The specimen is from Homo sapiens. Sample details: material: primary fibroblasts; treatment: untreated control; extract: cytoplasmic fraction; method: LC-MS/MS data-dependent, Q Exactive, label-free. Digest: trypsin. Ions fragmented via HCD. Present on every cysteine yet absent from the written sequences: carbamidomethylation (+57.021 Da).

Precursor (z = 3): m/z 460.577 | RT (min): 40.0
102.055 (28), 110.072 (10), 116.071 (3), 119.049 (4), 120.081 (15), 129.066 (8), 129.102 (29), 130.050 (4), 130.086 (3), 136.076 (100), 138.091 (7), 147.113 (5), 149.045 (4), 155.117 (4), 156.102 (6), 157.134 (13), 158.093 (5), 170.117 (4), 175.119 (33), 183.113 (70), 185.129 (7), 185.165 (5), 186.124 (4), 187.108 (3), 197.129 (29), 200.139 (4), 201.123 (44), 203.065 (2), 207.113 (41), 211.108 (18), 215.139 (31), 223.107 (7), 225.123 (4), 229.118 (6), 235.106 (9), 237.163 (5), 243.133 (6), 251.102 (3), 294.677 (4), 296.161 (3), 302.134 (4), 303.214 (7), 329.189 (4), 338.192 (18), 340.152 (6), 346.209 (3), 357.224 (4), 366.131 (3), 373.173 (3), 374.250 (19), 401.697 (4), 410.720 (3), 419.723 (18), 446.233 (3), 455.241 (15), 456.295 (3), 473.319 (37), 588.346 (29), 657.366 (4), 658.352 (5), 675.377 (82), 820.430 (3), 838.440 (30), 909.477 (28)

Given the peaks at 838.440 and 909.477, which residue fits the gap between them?
Subtraction gives 71.037, which matches the residue mass of alanine (A) (71.037).

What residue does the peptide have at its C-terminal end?
R (arginine).

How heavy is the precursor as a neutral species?
1378.709 Da, obtained as 3 × (m/z − 1.00728).

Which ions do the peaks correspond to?
y1 +R 175.119
y2 +K 303.214
y3 +A 374.250
y4 +V 473.319
y4(2+) 237.163
y5 +D 588.346
y5(2+) 294.677
y6 +S 675.377
y6(2+) 338.192
y7 +Y 838.440
y7(2+) 419.723
y8 +A 909.477
y8(2+) 455.241
b2 +EV 229.118
y1-NH3 158.093
y3-NH3 357.224
y4-NH3 456.295
y6-H2O 657.366
y6-NH3 658.352
y6-H2O(2+) 329.189
y7-H2O 820.430
y7-H2O(2+) 410.720
y8-H2O(2+) 446.233
b2-H2O 211.108
b3-H2O 340.152
a1 102.055
a2 201.123
int IA-CO 157.134
int IA 185.129
int AK 200.139
int SD 203.065
int AY-CO 207.113
int EI-CO 215.139
int YS-CO 223.107
int EI-H2O 225.123
int AY 235.106
int EI 243.133
int YS 251.102
int SDV 302.134
int YSD 366.131
int SDVA 373.173
Imm-Y 136.076

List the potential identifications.
EVEIAYSDVAKR
Probability correct: 0.99

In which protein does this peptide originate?
Chloride intracellular channel protein 4 (CLIC4, Q9Y696), residues 239 to 250.

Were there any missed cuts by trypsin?
Yes; the enzyme missed 1, after K11.

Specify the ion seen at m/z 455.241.
Peak m/z 455.241 -> y8(2+): the last 8 residues (AYSDVAKR), charge 2+.